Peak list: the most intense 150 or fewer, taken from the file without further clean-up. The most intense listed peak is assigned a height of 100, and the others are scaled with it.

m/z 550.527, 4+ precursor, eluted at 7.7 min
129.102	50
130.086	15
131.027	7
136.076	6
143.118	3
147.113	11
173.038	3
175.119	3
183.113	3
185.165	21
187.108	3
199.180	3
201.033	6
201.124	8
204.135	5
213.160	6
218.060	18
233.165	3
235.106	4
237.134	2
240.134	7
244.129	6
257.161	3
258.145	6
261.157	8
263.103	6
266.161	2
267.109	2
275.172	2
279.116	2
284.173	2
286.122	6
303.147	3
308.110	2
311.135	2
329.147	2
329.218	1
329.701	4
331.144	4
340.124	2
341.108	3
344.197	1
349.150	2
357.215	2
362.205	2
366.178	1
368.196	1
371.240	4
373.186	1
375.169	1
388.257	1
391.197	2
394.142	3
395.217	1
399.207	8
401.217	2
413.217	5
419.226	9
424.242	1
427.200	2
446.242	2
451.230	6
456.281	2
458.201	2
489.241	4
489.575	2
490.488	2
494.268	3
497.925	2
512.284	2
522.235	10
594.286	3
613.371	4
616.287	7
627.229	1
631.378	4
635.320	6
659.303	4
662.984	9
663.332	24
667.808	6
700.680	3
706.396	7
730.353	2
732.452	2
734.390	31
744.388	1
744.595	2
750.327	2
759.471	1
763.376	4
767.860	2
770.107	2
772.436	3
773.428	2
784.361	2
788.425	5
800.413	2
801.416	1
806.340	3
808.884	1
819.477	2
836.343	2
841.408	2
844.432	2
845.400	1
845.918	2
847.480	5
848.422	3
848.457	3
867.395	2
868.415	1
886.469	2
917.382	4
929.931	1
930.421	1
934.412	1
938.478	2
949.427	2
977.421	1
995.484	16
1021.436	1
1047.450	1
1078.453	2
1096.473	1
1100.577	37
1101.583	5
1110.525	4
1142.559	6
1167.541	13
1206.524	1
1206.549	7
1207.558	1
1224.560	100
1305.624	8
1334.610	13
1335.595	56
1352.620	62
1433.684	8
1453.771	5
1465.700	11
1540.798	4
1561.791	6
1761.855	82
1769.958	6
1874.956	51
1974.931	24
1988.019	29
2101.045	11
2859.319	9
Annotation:
129.102	y1-H2O
130.086	y1-NH3
147.113	y1
185.165	a2
187.108	y2-NH3
204.135	y2
213.160	b2
235.106	int DF-CO
244.129	y3-NH3
261.157	y3
263.103	int DF
279.116	int FM
344.197	y4-H2O
357.215	int IKD
362.205	y4
391.197	int KDF
394.142	int DFM
401.217	y5-H2O
419.226	y5
424.242	b7 2+
456.281	b4
489.241	y15 3+
489.575	y15 3+ isotope
522.235	int KDFM
662.984	y19 3+
667.808	y14-H2O 2+
700.680	y20 3+
706.396	a6
730.353	y8-NH3
734.390	b6
819.477	a7
847.480	b7
848.422	y9
929.931	y18 2+
995.484	y10
1110.525	y11
1167.541	y12
1206.549	y13-H2O
1207.558	y13-H2O isotope
1224.560	y13
1334.610	y14-H2O
1335.595	y14-NH3
1352.620	y14
1465.700	y15
Putative IDs:
#1 VIKDFMIQGGDFTRGDGTGGK: 0.99
Modifications: none
Formula: C95H151N27O31S
Monoisotopic mass: 2198.0790 Da
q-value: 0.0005
Source protein: Peptidyl-prolyl cis-trans isomerase (A0A0D9SA62)
Neutral mass: 2198.079 Da
Order not fixed by the main ion series: F5-M6, T13-D16

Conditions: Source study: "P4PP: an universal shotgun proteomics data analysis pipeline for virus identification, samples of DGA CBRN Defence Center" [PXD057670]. Conditions of this sample: strain: Vero; material: cell culture supernatant; extract: SP3 bead-based trypsin digest. Proteolysis: trypsin. These spectra were measured on Q Exactive.